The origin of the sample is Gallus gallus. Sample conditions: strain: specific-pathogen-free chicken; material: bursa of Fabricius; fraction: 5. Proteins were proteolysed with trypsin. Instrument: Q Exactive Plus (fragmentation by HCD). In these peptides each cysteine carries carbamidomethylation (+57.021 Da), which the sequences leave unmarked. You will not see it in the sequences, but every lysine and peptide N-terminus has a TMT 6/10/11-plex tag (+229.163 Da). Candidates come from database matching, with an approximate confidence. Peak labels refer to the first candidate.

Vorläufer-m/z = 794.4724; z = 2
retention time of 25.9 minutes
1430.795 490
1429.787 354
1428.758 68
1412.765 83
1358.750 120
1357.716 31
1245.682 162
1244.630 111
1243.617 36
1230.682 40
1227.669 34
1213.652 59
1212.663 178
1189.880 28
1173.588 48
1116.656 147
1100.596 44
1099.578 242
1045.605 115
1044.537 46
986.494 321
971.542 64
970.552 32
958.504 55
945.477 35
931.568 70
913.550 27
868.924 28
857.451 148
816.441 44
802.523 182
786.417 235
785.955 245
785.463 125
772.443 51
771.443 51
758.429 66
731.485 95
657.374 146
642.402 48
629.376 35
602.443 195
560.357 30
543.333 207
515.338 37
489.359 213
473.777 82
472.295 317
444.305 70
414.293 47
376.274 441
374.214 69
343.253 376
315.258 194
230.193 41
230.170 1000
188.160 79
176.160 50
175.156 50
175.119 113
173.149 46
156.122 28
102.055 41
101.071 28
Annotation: 376.274 is y1, 489.359 is y2, 602.443 is y3, 731.485 is y4, 802.523 is y5, 931.568 is y6, 1045.605 is y7, 1245.682 is y9, 343.253 is b1, 472.295 is b2, 543.333 is b3, 657.374 is b4, 786.417 is b5, 857.451 is b6, 986.494 is b7, 1099.578 is b8, 1212.663 is b9, 913.550 is y6-H2O, 1227.669 is y9-H2O, 315.258 is a1, 444.305 is a2, 515.338 is a3, 629.376 is a4, 958.504 is a7, 785.463 is p-H2O^2+, 785.955 is p-NH3^2+, 102.055 is imm. E, 230.170 is cleaved tag
Proposed sequence: LEANEAELLK, secure
Modifications: only the fixed ones
Chemical formula: C65[13C]8H124N14[15N]2O22
Monoisotopic mass: 1586.9285 Da
Precursor error: +1.1 ppm